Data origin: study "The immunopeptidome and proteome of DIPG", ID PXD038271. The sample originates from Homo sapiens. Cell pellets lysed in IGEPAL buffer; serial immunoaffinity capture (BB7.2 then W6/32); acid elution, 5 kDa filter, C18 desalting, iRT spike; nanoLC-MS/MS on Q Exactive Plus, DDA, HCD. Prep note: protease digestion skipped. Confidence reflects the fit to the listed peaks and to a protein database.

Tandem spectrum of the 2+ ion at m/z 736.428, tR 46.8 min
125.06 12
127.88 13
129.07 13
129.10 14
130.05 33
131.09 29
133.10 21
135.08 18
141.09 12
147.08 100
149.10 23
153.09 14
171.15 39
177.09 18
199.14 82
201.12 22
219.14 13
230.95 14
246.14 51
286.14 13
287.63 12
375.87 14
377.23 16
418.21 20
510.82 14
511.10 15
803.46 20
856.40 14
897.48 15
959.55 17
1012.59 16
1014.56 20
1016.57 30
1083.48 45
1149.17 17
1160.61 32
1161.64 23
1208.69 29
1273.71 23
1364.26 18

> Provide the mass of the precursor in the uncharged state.
A neutral mass of 1470.841 Da follows from (m/z − 1.00728) × 2.

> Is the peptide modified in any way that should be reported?
No.

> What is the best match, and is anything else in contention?
VVLGSGGVGKSALTVQ
How sure: very strong, 99%

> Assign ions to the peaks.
[(147.08, "y1"), (199.14, "b2"), (246.14, "y2"), (171.15, "a2"), (130.05, "y1-NH3"), (1160.61, "y13"), (1016.57, "y11"), (1208.69, "b14-H2O"), (1273.71, "y14"), (201.12, "internal TV"), (803.46, "y8"), (959.55, "y10"), (1012.59, "b12")]

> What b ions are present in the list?
b2 and b12.

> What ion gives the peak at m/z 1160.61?
Assignment for m/z 1160.61: y13, i.e. the last 13 residues (GSGGVGKSALTVQ), charge 1+.

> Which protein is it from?
Ras-related protein Rap-1A (RAP1A, P62834), residues 7 to 22 (shared; other genes: 4).